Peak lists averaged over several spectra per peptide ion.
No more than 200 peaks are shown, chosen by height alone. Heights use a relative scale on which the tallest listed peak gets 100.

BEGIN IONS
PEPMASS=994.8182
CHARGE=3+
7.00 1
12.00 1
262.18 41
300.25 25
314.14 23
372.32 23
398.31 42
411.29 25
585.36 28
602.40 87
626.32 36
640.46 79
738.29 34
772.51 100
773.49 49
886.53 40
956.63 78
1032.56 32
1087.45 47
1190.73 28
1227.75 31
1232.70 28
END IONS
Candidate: DDFM[Oxidation]TIATTRPETIFGDVAIAVNPEDK, 90%
Modifications: oxidation on M4 | Bond coverage: 7 of 26
Assignments: 262.18: y2, 602.40: y5, 772.51: y7, 956.63: y9, 1227.75: y12, 1087.45: y20²⁺, 626.32: b5, 1190.73: b22²⁺, 773.49: y7 13C

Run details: The sample was obtained from Zea mays. The experiment used HCD for fragmentation. Fragment masses are of low resolution, good to about 0.5 m/z.